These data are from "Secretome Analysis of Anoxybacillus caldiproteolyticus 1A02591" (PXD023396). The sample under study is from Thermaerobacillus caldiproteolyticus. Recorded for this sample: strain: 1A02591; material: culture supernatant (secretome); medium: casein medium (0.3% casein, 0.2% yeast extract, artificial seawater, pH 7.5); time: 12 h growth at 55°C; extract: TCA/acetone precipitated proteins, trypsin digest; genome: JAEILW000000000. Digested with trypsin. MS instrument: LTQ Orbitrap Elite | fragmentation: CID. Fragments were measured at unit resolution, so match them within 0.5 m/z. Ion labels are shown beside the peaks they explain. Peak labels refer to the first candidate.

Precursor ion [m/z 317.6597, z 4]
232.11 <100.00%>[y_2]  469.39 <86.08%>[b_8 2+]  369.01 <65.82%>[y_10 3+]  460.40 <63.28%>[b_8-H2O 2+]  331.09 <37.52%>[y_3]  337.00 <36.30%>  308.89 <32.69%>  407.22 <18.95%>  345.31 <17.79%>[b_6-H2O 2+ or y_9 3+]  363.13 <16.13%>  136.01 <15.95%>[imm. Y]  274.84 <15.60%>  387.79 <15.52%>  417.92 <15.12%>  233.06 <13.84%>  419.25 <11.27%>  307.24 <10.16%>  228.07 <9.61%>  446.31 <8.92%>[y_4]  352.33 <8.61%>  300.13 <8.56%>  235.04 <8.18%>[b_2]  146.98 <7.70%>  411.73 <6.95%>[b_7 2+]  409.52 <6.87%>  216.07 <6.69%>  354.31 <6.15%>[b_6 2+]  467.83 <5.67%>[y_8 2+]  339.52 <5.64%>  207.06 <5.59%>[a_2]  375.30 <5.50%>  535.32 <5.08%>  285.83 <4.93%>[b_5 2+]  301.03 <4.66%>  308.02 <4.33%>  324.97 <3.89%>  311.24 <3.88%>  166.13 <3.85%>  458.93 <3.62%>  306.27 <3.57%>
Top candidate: YAVVHHN[Deamidated]DVGR (high, 95%)
Modifications: deamidation on N7
Elemental formula: C55H82N18O17
Monoisotopic mass: 1266.6105 Da
Mass error: -0.7 ppm
Share of listed intensity explained: 61%
Cleavages seen: 8 of 10
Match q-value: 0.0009
Neutral mass: 1266.610 Da
Residues whose order the peaks leave open: V4-H5, G10-R11